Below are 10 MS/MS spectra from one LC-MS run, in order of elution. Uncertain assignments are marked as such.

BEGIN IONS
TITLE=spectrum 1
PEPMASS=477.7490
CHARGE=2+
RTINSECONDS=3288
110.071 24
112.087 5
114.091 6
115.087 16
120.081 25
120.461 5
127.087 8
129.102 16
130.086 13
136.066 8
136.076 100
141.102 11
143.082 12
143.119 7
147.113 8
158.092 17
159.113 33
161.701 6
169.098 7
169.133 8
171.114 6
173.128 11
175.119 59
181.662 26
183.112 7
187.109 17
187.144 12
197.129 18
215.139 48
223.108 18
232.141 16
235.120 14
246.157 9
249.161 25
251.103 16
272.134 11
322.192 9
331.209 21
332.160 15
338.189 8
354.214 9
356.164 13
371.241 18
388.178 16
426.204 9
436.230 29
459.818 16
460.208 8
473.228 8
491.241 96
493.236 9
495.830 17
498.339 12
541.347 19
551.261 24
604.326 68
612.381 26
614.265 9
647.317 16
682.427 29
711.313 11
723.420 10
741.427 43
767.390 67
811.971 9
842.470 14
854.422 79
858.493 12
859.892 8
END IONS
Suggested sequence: VSYIC[+57.0215]VGR at M+1
Certainty: confident, 99%
Alternative assignments: none
PTMs: carbamidomethylation on C5
Precursor neutral mass: 953.483 Da (M+1 peak)
Assigned peaks: 112.087 Imm-R-NH3 | 136.076 Imm-Y | 158.092 y1-NH3 | 159.113 a2 | 169.098 b2-H2O | 175.119 y1 | 187.109 b2 | 223.108 SY-CO internal | 232.141 y2 | 251.103 SY internal | 331.209 y3 | 332.160 b3-H2O | 473.228 y4-H2O | 491.241 y4 | 604.326 y5 | 767.390 y6 | 854.422 y7

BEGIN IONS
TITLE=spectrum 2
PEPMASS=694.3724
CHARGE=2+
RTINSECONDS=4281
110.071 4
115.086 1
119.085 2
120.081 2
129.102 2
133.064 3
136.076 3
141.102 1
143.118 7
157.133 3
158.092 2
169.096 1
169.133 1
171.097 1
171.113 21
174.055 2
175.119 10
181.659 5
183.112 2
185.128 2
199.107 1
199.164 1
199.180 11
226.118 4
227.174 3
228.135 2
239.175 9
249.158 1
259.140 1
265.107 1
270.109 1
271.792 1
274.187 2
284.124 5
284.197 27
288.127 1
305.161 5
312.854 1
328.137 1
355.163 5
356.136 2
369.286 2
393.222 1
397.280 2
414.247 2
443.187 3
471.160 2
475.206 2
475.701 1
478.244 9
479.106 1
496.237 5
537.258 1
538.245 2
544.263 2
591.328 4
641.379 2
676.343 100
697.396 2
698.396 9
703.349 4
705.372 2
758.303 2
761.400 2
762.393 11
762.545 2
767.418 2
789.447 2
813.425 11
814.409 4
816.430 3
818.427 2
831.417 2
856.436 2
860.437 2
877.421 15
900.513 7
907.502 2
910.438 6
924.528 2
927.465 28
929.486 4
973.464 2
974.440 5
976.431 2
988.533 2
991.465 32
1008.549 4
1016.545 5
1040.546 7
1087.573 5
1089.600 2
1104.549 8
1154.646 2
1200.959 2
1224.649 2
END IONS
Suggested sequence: VALINN[+0.9840]GNLGM[+15.9949]VR
Certainty: confident, 99%
Alternative assignments: none
PTMs: deamidation on N6 and oxidation on M11
Precursor neutral mass: 1386.730 Da
Assigned peaks: 143.118 a2 | 158.092 y1-NH3 | 171.113 b2 | 175.119 y1 | 274.187 y2 | 284.197 b3 | 369.286 a4 | 397.280 b4 | 414.247 y4-CH4SO | 478.244 y4 | 496.237 y9^2+ | 544.263 y10-NH3^2+ | 591.328 y5 | 698.396 y7-CH4SO | 705.372 y6 | 762.393 y7 | 813.425 y8-CH4SO | 877.421 y8 | 927.465 y9-CH4SO | 974.440 y9-NH3 | 991.465 y9 | 1040.546 y10-CH4SO | 1104.549 y10

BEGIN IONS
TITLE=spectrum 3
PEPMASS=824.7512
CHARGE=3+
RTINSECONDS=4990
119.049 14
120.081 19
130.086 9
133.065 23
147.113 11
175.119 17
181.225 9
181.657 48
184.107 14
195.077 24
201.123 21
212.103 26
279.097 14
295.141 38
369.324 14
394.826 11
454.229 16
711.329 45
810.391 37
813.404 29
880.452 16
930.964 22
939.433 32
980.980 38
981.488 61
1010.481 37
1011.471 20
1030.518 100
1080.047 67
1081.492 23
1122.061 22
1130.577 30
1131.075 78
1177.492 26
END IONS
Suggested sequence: NPTVVTRPLEGPEAAEVC[+57.0215]QTFR at M+1
Certainty: fairly confident, 90%
Alternative assignments: none
PTMs: carbamidomethylation on C18
Precursor neutral mass: 2471.232 Da (M+1 peak)
Assigned peaks: 120.081 Imm-F | 175.119 y1 | 184.107 a2 | 195.077 b2-NH3 | 201.123 TV internal | 212.103 b2 | 295.141 b3-H2O | 711.329 y5 | 810.391 y6 | 939.433 y7 | 980.980 y17^2+ | 981.488 y17^2+ M+1 | 1010.481 y8 | 1030.518 y18^2+ | 1080.047 y19^2+ | 1081.492 y9 | 1122.061 y20-NH3^2+ | 1130.577 y20^2+ | 1131.075 y20^2+ M+1

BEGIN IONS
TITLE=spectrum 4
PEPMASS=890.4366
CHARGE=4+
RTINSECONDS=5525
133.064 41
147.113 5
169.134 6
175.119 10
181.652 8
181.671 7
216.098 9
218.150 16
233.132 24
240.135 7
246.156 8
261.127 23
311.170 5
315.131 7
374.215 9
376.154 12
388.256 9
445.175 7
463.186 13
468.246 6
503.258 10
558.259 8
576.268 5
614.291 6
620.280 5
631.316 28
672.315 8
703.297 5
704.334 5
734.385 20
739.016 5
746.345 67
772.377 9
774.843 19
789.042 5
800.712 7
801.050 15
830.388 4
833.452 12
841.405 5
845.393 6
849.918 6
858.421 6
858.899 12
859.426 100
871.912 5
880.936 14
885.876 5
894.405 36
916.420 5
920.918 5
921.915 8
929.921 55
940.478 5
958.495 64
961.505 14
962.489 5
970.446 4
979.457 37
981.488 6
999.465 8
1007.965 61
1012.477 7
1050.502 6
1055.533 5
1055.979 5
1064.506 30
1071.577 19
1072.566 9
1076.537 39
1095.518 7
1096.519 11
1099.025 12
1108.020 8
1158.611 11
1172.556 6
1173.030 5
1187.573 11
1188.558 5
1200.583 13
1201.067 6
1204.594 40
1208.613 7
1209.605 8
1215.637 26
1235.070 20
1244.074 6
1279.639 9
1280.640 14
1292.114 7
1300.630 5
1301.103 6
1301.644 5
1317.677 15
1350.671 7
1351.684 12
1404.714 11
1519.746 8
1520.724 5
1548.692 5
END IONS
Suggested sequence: DGTNSLDNAIHHGTDPAAAVGLSQGSLVLDQEQAR at M+1
Certainty: confident, 98%
Alternative assignments: none
PTMs: none
Precursor neutral mass: 3557.717 Da (M+1 peak)
Assigned peaks: 175.119 y1 | 216.098 TN internal | 240.135 PAA internal | 246.156 y2 | 311.170 PAAA internal | 374.215 y3 | 503.258 y4 | 614.291 y5-NH3 | 620.280 b19^3+ | 631.316 y5 | 672.315 b21^3+ | 703.297 b7 | 739.016 b23^3+ | 746.345 y6 | 774.843 b15^2+ | 800.712 b25^3+ | 801.050 b25^3+ M+1 | 841.405 y7-H2O | 859.426 y7 | 885.876 b18-NH3^2+ | 894.405 b18^2+ | 920.918 b19-H2O^2+ | 929.921 b19^2+ | 940.478 y8-H2O | 958.495 y8 | 970.446 b20-H2O^2+ | 979.457 b20^2+ | 999.465 b21-NH3^2+ | 1007.965 b21^2+ | 1055.979 b22-NH3^2+ | 1064.506 b22^2+ | 1071.577 y9 | 1099.025 b23-H2O^2+ | 1108.020 b23^2+ | 1158.611 y10 | 1200.583 b25^2+ | 1215.637 y11 | 1235.070 b26-H2O^2+ | 1244.074 b26^2+ | 1292.114 b27-NH3^2+ | 1300.630 b27^2+ | 1519.746 b31-NH3^2+ | 1548.692 b15

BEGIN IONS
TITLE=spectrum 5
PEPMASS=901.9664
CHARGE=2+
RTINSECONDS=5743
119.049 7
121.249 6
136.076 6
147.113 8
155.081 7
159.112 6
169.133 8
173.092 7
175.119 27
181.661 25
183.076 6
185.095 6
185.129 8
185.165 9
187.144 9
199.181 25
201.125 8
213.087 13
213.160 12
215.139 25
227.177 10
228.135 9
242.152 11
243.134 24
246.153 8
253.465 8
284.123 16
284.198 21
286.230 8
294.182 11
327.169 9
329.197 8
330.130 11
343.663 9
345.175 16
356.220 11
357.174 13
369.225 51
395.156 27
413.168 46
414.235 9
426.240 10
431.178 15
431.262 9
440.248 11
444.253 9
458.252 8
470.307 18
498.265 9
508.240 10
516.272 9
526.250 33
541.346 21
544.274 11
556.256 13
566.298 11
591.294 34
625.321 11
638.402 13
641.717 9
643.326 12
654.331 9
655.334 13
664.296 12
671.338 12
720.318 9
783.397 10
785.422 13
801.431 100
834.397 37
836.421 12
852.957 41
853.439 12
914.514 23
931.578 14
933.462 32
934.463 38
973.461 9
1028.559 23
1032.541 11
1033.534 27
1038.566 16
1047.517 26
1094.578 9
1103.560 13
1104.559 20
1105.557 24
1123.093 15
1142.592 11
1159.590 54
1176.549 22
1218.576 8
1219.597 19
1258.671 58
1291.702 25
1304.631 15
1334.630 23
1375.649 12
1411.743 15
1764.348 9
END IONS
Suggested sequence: EAETIVMNLPIC[+57.0215]GQVK at M+1
Certainty: confident, 99%
Alternative assignments: none
PTMs: carbamidomethylation on C12
Precursor neutral mass: 1801.918 Da (M+1 peak)
Assigned peaks: 147.113 y1 | 173.092 a2 | 183.076 b2-H2O | 330.130 b3 | 413.168 b4-H2O | 414.235 y4-NH3 | 431.178 b4 | 431.262 y4 | 526.250 b5-H2O | 556.256 PIC[+57.0215]GQ internal | 591.294 y5 | 625.321 b6-H2O | 643.326 b6 | 801.431 y7 | 914.514 y8 | 1028.559 y9 | 1159.590 y10 | 1258.671 y11

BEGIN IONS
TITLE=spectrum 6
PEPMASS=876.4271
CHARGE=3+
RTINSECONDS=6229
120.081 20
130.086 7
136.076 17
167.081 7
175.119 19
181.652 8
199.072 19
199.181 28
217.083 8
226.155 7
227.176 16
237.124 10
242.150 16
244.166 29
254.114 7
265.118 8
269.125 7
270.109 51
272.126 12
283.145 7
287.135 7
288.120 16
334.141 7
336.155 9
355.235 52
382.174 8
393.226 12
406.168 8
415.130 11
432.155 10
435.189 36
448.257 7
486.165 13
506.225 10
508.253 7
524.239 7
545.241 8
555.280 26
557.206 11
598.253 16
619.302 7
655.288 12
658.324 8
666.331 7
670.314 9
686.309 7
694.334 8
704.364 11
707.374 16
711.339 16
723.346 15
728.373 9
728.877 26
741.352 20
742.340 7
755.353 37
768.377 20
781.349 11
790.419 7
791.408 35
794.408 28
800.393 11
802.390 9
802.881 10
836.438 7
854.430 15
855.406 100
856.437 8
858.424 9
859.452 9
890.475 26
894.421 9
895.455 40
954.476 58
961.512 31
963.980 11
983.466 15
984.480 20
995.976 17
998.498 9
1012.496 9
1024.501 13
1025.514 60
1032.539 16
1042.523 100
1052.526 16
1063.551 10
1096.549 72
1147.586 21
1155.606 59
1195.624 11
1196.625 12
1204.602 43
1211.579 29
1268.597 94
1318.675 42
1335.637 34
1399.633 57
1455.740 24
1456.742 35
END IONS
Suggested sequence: TSTYALTNATM[+15.9949]PYVLELADHGWR at M+1
Certainty: fairly confident, 95%
Alternative assignments: none
PTMs: oxidation on M11
Precursor neutral mass: 2626.259 Da (M+1 peak)
Assigned peaks: 136.076 Imm-Y | 175.119 y1 | 269.125 TNA-H2O internal | 272.126 b3-H2O | 287.135 TNA internal | 336.155 TYA internal | 435.189 b4-H2O | 506.225 b5-H2O | 524.239 b5 | 555.280 y4 | 619.302 b6-H2O | 670.314 y5 | 723.346 y6-H2O | 728.373 y12^2+ | 728.877 y12^2+ M+1 | 741.352 y6 | 854.430 y7 | 983.466 y8 | 1024.501 b10 | 1025.514 b10 M+1 | 1096.549 y9 | 1195.624 y10 | 1196.625 y10 M+1 | 1268.597 b12 | 1455.740 y12 | 1456.742 y12 M+1

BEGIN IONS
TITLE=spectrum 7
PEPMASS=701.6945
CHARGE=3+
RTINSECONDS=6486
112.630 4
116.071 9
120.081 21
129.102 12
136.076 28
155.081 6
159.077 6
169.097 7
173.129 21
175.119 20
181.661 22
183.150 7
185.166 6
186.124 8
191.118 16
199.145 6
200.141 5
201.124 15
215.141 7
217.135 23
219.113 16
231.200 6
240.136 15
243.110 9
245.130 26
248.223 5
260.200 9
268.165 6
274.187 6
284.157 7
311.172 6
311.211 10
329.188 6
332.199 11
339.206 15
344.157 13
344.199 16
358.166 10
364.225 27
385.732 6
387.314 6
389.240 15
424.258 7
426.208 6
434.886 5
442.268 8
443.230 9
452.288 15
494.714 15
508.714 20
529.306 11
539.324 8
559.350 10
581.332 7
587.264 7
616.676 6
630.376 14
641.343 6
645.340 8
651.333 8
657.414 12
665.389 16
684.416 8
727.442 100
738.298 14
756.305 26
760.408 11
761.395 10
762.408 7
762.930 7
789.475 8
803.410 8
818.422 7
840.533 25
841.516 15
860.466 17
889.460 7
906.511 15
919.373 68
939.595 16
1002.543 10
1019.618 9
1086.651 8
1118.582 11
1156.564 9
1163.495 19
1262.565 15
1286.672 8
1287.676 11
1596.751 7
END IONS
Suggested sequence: SMGHDDLYPFVLPAAVLEK at M+1
Certainty: confident, 99%
Alternative assignments: none
PTMs: none
Precursor neutral mass: 2102.062 Da (M+1 peak)
Assigned peaks: 120.081 Imm-F | 129.102 y1-H2O | 136.076 Imm-Y | 240.136 PAA internal | 339.206 PAAV internal | 344.199 PFV internal | 364.225 y7^2+ | 389.240 y3 | 452.288 PAAVL internal | 508.714 b9^2+ | 559.350 y5 | 581.332 PAAVLE internal | 665.389 y12-NH3^2+ | 727.442 y7 | 738.298 b7-H2O | 756.305 b7 | 840.533 y8 | 919.373 b8 | 939.595 y9 | 1163.495 b10 | 1262.565 b11

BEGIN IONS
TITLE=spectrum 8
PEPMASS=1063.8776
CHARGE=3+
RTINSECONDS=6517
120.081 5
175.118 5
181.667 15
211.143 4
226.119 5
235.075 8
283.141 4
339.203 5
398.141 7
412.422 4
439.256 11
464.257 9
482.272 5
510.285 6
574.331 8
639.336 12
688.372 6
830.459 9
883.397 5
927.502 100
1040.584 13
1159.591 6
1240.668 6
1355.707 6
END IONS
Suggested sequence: SM[+15.9949]YFPGAIAAVQGEAPLLDAEIPAANGVATAR at M+2
Certainty: fairly confident, 90%
Alternative assignments: none
PTMs: oxidation on M2
Precursor neutral mass: 3188.611 Da (M+2 peak)
Assigned peaks: 120.081 Imm-F | 175.118 y1 | 211.143 PL internal | 226.119 PGA internal | 235.075 b2 | 339.203 PGAI internal | 398.141 b3 | 439.256 PLLD internal | 464.257 y10^2+ | 574.331 y6 | 639.336 PLLDAE internal | 688.372 y7 | 830.459 y9 | 883.397 b8 | 927.502 y10 | 1040.584 y11 | 1240.668 y13 | 1355.707 y14

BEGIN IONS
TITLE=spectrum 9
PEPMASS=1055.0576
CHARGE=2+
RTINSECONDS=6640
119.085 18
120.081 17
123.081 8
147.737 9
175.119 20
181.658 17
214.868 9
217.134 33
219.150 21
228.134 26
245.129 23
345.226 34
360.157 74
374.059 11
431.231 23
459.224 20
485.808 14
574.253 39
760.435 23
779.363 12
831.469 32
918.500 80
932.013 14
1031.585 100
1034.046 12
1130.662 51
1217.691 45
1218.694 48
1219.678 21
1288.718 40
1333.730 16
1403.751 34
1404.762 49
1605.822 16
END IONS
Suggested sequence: FVPFDVDASVLSATATAIQR at M+1
Certainty: fairly confident, 90%
Alternative assignments: none
PTMs: none
Precursor neutral mass: 2108.101 Da (M+1 peak)
Assigned peaks: 120.081 Imm-F | 175.119 y1 | 217.134 PF-CO internal | 219.150 a2 | 245.129 PF internal | 360.157 PFD internal | 459.224 VPFD internal | 574.253 PFDVD internal | 760.435 y7 | 831.469 y8 | 918.500 y9 | 1031.585 y10 | 1130.662 y11 | 1217.691 y12 | 1218.694 y12 M+1 | 1288.718 y13 | 1403.751 y14 | 1404.762 y14 M+1

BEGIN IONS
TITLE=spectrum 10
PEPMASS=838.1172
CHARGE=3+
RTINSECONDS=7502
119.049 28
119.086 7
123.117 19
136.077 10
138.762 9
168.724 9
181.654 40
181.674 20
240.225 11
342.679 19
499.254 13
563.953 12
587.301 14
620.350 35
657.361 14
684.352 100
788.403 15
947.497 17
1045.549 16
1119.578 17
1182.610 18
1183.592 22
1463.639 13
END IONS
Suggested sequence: VGSIFDIVDVVLAPTTAQPPPM[+15.9949]AR at M+2
Certainty: tentative, 60%
Alternative assignments: none
Precursor neutral mass: 2511.330 Da (M+2 peak)
Assigned peaks: 342.679 y6^2+ | 499.254 PTTAQ internal | 587.301 y5 | 620.350 y6-CH4SO | 684.352 y6 | 1045.549 b10 | 1182.610 y11

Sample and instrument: This sample is of Mycobacterium tuberculosis H37Rv origin. Protease for the digest: trypsin. The spectra were recorded on Orbitrap Eclipse.